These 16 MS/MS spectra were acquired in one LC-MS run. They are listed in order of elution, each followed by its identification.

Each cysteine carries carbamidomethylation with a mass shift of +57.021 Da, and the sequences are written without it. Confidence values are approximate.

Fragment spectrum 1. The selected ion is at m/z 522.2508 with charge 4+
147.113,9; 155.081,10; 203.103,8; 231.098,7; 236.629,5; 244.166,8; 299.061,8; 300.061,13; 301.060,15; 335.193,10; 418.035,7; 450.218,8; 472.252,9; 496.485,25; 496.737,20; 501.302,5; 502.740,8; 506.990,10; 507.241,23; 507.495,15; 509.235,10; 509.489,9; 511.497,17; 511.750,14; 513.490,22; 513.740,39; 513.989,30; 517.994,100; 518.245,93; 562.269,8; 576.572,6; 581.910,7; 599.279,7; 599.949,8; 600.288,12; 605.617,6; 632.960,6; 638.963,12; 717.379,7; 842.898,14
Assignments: y1 (147.11) | y3 (335.19) | y4 (472.25) | y4(2+) (236.63) | y14(2+) (842.90) | y14(3+) (562.27) | y16(3+) (638.96) | y8-NH3(2+) (450.22) | precursor-NH3(4+) (517.99) | precursor-NH3(4+)+i (518.25)
Proposed peptide: [Carbamyl]-KTEEERPQETTNQHSTK [high]

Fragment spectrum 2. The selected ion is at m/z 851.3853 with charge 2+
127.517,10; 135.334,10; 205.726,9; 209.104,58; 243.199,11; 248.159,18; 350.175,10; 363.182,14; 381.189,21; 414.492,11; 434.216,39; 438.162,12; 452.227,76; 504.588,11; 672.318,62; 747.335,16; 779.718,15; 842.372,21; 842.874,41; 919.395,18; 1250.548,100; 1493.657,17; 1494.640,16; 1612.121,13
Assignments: y2 (248.16) | y3 (363.18) | y6 (672.32) | y8 (919.40) | y11 (1250.55) | y14 (1493.66) | y14(2+) (747.34) | b2 (209.10) | b4 (381.19) | b5 (452.23) | b5-H2O (434.22) | precursor-H2O(2+) (842.37) | precursor-NH3(2+) (842.87)
Proposed peptide: HAATAPPHSCPPDDTK [high]

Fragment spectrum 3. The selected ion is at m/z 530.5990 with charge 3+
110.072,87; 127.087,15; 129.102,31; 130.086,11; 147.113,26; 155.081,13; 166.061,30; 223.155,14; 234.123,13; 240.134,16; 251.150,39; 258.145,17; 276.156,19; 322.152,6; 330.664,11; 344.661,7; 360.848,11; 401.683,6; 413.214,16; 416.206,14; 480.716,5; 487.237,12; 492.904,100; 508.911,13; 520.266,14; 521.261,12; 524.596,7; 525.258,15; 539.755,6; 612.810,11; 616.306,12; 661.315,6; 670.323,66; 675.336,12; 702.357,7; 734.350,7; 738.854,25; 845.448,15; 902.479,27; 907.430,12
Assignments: y1 (147.11) | y2 (276.16) | y3 (413.21) | y7 (845.45) | y8 (902.48) | y9(2+) (520.27) | y11(2+) (612.81) | y12(2+) (670.32) | y13(2+) (738.85) | y13(3+) (492.90) | b2 (251.15) | b6(2+) (344.66) | b8(2+) (401.68) | b10(2+) (539.76) | y1-H2O (129.10) | y1-NH3 (130.09) | y2-H2O (258.15) | y12-H2O(2+) (661.32) | a2 (223.16) | precursor-H2O(3+) (524.60) | Imm-H (110.07)
Proposed peptide: IHDGQHGGIYVHEK [very high]

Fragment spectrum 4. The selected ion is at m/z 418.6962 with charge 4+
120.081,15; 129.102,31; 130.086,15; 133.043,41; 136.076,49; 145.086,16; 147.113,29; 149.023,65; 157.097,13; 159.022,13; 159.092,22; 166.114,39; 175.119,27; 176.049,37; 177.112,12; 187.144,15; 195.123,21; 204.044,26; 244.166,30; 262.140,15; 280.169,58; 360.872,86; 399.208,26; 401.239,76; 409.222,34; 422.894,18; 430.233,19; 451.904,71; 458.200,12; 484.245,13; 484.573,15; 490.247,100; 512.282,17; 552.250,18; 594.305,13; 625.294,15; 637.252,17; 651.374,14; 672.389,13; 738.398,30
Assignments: y1 (175.12) | y2(2+) (166.11) | y4(2+) (280.17) | y8(3+) (360.87) | y10(3+) (422.89) | y11(3+) (451.90) | y12(3+) (490.25) | b1 (204.04) | a1 (176.05) | Imm-C(cam) (133.04)
Proposed peptide: [Carbamyl]-CDSADLRHDIDRR [very high]

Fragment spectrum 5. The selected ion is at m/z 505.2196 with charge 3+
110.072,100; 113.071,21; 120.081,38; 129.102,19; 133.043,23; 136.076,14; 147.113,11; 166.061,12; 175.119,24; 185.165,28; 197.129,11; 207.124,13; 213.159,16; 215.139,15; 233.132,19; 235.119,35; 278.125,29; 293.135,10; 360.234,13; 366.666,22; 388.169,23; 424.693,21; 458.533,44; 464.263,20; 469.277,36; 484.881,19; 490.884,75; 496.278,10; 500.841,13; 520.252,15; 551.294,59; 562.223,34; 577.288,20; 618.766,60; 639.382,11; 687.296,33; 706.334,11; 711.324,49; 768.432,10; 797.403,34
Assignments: y1 (175.12) | y4 (464.26) | y5 (551.29) | y6 (711.32) | y7(2+) (424.69) | y9(2+) (562.22) | y10(2+) (618.77) | y11(2+) (687.30) | y11(3+) (458.53) | b2 (278.13) | a1 (113.07) | Imm-H (110.07) | Imm-F (120.08) | Imm-C(cam) (133.04)
Proposed peptide: [Carbamyl]-PHICDHCSAAFR [very high]

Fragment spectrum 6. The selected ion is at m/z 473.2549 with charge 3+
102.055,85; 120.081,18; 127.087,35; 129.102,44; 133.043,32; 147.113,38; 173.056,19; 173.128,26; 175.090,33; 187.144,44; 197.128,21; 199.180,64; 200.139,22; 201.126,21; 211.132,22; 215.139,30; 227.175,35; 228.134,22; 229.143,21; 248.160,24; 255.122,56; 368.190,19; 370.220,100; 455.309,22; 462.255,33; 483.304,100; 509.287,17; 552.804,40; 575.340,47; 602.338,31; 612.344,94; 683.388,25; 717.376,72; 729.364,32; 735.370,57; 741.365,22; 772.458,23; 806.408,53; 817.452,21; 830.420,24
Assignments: y1 (147.11) | y2 (248.16) | y4 (462.26) | y5 (575.34) | y6 (735.37) | y6(2+) (368.19) | y7 (806.41) | b4 (370.22) | b5 (483.30) | b6 (612.34) | b7 (683.39) | y1-H2O (129.10) | a5 (455.31) | Imm-E (102.06) | Imm-C(cam) (133.04)
Proposed peptide: RAAALEACLDVTK [very high]

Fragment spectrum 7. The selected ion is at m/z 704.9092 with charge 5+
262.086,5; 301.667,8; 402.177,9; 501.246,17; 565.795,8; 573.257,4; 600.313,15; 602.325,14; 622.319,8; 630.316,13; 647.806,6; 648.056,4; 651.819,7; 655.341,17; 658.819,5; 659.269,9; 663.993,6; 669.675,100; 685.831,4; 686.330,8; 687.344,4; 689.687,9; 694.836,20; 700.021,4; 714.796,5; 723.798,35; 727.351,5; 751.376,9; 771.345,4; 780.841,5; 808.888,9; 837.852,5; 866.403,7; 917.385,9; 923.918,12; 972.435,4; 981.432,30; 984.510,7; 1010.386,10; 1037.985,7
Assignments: y5 (602.33) | y5(2+) (301.67) | y10(2+) (565.80) | y11(2+) (630.32) | y12(2+) (694.84) | y13(2+) (751.38) | y14(2+) (808.89) | y15(2+) (866.40) | y16(2+) (923.92) | y17(2+) (981.43) | y18(2+) (1037.99) | b8 (917.39) | b10(2+) (573.26) | b12(2+) (659.27) | b13(2+) (723.80) | b15(2+) (837.85) | b18(2+) (1010.39) | y12-H2O(2+) (685.83) | y12-NH3(2+) (686.33) | y17-H2O(2+) (972.44) | b13-H2O(2+) (714.80)
Proposed peptide: KKEDDDGEIDDGEIDDDDLEEGEVKDPSDRK [high]

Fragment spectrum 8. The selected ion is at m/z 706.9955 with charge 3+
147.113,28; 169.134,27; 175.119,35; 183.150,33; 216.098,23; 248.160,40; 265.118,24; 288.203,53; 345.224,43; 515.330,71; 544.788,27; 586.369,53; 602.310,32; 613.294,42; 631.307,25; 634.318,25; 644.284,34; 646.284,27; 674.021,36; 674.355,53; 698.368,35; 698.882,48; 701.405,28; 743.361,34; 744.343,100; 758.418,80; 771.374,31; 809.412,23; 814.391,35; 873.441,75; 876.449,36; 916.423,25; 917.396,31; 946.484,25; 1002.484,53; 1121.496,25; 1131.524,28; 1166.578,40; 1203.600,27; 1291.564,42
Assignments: y1 (175.12) | y2 (288.20) | y3 (345.22) | y5 (515.33) | y6 (586.37) | y7 (701.41) | y8 (758.42) | y9 (873.44) | y10 (1002.48) | y11 (1131.52) | y12 (1291.56) | y12(2+) (646.28) | y14(2+) (744.34) | b7 (631.31) | b7-H2O (613.29) | b9-H2O (809.41) | internal SQ (216.10)
Proposed peptide: GVSQTGTPVCEEDGDAGLGIR via the M+1 peak [high]

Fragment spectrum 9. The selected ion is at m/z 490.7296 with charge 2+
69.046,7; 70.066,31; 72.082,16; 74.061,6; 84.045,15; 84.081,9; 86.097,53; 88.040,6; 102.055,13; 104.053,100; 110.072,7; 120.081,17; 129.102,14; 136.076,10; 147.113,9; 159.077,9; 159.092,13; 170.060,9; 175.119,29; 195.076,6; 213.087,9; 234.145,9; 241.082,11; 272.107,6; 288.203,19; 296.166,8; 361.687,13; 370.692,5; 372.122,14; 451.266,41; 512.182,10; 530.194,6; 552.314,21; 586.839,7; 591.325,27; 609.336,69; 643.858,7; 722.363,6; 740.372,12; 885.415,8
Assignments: y1 (175.12) | y2 (288.20) | y3 (451.27) | y4 (552.31) | y5 (609.34) | y6 (740.37) | y6(2+) (370.69) | b2 (241.08) | b3 (372.12) | b5 (530.19) | y5-H2O (591.33) | y5-H2O(2+) (296.17) | y6-H2O (722.36) | y6-H2O(2+) (361.69) | b5-H2O (512.18) | a1 (84.05) | a2 (213.09) | internal GT (159.08) | Imm-T (74.06) | Imm-L/I (86.10) | Imm-E (102.06) | Imm-M (104.05) | Imm-Y (136.08)
Proposed peptide: [Gln->pyro-Glu]-QEMGTYLR [very high]

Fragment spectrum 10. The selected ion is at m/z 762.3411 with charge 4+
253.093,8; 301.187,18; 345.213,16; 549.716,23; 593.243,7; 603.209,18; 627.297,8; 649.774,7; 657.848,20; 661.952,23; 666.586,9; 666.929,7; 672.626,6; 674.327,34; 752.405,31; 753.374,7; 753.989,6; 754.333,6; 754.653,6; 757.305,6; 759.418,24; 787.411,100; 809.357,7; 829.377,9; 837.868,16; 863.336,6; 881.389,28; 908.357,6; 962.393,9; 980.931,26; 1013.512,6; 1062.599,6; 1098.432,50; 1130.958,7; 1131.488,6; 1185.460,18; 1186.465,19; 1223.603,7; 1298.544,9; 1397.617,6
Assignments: y6 (757.31) | y9 (1098.43) | y9(2+) (549.72) | y10 (1185.46) | y10(2+) (593.24) | y11 (1298.54) | y11(2+) (649.77) | y12 (1397.62) | y14(2+) (829.38) | y19(3+) (753.99) | b6 (674.33) | b7 (787.41) | b9 (1013.51) | a7 (759.42) | internal DH (253.09) | internal PEM[Oxidation]ND (603.21) | y10+i (1186.47)
Proposed peptide: RMLESGLPEM[Oxidation]NDPYVLSPEDDDDHQK [high]

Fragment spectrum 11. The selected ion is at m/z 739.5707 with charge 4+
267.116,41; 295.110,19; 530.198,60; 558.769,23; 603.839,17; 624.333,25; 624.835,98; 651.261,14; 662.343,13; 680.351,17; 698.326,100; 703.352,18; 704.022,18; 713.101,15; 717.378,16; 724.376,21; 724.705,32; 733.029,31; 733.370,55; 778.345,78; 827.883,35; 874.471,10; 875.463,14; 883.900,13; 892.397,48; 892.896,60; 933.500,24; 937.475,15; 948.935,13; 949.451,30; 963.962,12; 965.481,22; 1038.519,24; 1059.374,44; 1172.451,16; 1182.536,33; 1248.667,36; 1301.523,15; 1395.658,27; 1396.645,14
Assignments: y5 (662.34) | y6 (733.37) | y11 (1395.66) | y11(2+) (698.33) | y12(2+) (778.35) | y13(2+) (827.88) | y14(2+) (892.40) | y15(2+) (948.94) | b8 (1059.37) | b8(2+) (530.20) | b9 (1172.45) | b10 (1301.52) | b10(2+) (651.26) | y14-NH3(2+) (883.90) | y14(2+)+i (892.90)
Proposed peptide: ICEHEM[Oxidation]NEIEVCPECYLAACQKR [high]

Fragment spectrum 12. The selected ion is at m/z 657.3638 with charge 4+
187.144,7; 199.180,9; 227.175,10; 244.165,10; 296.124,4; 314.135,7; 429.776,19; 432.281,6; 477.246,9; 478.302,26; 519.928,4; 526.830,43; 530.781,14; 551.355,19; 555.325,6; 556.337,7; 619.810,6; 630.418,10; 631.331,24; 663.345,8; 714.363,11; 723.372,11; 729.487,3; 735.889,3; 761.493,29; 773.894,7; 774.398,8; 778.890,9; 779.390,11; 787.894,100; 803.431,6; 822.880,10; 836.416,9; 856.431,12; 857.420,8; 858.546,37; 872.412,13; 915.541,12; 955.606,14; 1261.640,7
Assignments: y2 (244.17) | y5 (551.36) | y7 (761.49) | y8 (858.55) | y8(2+) (429.78) | y9 (955.61) | y9(2+) (478.30) | y10(2+) (526.83) | b8 (857.42) | b12(2+) (631.33) | b14(2+) (723.37) | b15(2+) (787.89) | b16(2+) (836.42) | b14-H2O(2+) (714.36) | b15-H2O(2+) (778.89) | internal PSE-H2O (296.12) | internal PSE (314.14) | b15-H2O(2+)+i (779.39)
Proposed peptide: SGN[Deamidated]TDKPRPPPLPSEPPPPLPPLPK [high]

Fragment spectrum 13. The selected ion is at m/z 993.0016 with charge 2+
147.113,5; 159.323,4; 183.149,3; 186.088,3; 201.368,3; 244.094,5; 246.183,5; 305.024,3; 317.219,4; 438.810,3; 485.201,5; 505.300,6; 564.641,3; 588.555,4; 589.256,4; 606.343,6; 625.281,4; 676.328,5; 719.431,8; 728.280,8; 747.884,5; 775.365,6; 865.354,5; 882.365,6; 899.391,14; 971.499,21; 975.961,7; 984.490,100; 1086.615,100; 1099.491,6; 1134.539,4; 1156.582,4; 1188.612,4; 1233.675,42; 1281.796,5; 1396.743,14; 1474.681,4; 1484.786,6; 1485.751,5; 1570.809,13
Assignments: y1 (147.11) | y2 (246.18) | y3 (317.22) | y5 (505.30) | y6 (606.34) | y7 (719.43) | y11 (1086.62) | y12 (1233.68) | y13 (1396.74) | y15 (1570.81) | b5 (589.26) | b7 (899.39) | b4-NH3 (485.20) | b7-NH3 (882.37) | b11-NH3(2+) (625.28) | b14-H2O(2+) (775.37) | precursor-NH3(2+) (984.49) | internal NE (244.09)
Proposed peptide: [Carbamyl]-KNESSYFPGNVLTSTAVK [very high]

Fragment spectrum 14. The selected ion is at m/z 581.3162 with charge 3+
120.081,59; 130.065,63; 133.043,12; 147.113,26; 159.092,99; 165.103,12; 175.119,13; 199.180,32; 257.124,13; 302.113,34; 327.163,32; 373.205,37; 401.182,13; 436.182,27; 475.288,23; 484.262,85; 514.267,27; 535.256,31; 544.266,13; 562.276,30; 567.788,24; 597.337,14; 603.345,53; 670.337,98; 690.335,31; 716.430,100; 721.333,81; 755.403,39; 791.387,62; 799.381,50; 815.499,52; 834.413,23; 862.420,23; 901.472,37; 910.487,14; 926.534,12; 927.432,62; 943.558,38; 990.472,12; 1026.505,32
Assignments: y1 (147.11) | y4 (475.29) | y5 (603.35) | y6 (716.43) | y7 (815.50) | y8 (943.56) | b4 (484.26) | b5 (670.34) | b6 (799.38) | b8 (1026.51) | y8-NH3 (926.53) | b5-NH3(2+) (327.16) | internal QQ (257.12) | Imm-W (159.09)
Proposed peptide: RNVNWEQVIQQVTK [very high]

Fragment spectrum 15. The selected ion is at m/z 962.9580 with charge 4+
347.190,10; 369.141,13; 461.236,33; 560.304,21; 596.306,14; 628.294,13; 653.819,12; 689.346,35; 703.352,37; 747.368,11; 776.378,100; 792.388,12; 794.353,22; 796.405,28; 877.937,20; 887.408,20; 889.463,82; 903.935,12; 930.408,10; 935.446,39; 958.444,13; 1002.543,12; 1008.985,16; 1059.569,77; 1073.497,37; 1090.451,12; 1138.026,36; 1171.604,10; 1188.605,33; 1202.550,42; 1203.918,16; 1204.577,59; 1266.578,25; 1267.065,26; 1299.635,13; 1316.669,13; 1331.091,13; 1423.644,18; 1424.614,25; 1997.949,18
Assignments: y3 (347.19) | y4 (461.24) | y5 (560.30) | y6 (689.35) | y7 (776.38) | y8 (889.46) | y9 (1002.54) | y10 (1059.57) | y11 (1188.61) | y12 (1316.67) | b6 (792.39) | b10(2+) (596.31) | b11(2+) (653.82) | b12(2+) (703.35) | b14(2+) (796.41) | b15(2+) (877.94) | b16(2+) (935.45) | b17(2+) (1008.99) | b18(2+) (1073.50) | b19(2+) (1138.03) | b20(2+) (1202.55) | b21(2+) (1266.58) | b22(3+) (887.41) | b23(3+) (930.41) | b24(2+) (1423.64) | y12-NH3 (1299.64) | precursor-NH3(4+) (958.44)
Proposed peptide: LRYTEEGKDVDVSVYDFEEEQQEGLLSEVNAEK via the M+1 peak [high]

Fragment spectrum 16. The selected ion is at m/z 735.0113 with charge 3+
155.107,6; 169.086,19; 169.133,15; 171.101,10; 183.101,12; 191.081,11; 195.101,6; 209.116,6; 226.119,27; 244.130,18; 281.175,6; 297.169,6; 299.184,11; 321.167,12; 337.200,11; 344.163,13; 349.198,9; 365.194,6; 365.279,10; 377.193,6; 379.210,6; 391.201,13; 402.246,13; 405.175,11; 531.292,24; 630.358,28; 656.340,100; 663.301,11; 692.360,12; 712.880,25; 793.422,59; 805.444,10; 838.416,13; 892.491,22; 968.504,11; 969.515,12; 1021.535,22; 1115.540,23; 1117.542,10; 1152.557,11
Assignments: y3 (402.25) | y4 (531.29) | y5 (630.36) | y6 (793.42) | y7 (892.49) | y8 (1021.54) | b2 (244.13) | b3 (391.20) | b2-H2O (226.12)
Proposed peptide: [Carbamyl]-SIFNSAMQEMEVYVENIR [very high]

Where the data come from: Species sampled: Homo sapiens. Cleaved with trypsin. Fragmentation technique: HCD.